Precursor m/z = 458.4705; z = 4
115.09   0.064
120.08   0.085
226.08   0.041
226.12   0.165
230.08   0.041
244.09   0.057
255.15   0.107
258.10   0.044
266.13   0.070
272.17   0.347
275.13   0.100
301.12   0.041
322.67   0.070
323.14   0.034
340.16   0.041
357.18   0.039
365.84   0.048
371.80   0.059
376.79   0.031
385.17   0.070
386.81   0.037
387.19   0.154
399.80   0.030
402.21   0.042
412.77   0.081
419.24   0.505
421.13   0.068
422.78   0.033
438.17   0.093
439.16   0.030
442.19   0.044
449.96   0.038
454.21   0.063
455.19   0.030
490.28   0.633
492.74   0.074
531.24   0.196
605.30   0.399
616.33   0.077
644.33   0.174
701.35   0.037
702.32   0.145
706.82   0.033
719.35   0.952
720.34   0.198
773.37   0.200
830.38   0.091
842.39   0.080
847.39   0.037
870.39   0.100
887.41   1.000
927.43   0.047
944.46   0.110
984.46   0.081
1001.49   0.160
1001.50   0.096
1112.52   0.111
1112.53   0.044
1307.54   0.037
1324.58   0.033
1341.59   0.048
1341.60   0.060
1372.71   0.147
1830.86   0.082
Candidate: HHQQLENPQNDAFPR
Confidence: 0.99
PTMs: none
Chemical formula: C78H115N27O25
Error: -1.6 ppm
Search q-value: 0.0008
Source protein: C3H1-type domain-containing protein (Tb09.211.1070, Q38E49)
Residues: 324-338
Peak annotations:
120.08 → Imm-F
226.12 → PQ internal
244.09 → EN internal
255.15 → y2-NH3
266.13 → b4 2+
272.17 → y2
275.13 → b2
322.67 → b5 2+
340.16 → NPQ internal
385.17 → b3-H2O
387.19 → b6 2+
402.21 → y3-NH3
419.24 → y3
454.21 → prec-NH3 4+
455.19 → PQND internal
490.28 → y4
492.74 → b8 2+
531.24 → b4
605.30 → y5
616.33 → a5
644.33 → b5
702.32 → y6-NH3
706.82 → b12 2+
719.35 → y6
773.37 → b6
830.38 → y7-NH3
870.39 → b7-NH3
887.41 → b7
927.43 → y8-NH3
944.46 → y8
984.46 → b8
1112.52 → b9
1341.59 → b11
1830.86 → prec

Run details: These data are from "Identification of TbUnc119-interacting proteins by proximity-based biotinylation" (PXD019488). Sample species: Trypanosoma brucei. Experimental condition: strain: procyclic form; material: cells; genotype: N-terminal BioID2 fusion of TbUnc119 (3HA-BioID2-TbUnc119), cumate-inducible; treatment: proximity biotinylation bait: TbUnc119; extract: streptavidin affinity-purified biotinylated proteins, on-bead trypsin digest. Proteolysis was carried out with trypsin. The instrument was TripleTOF 5600.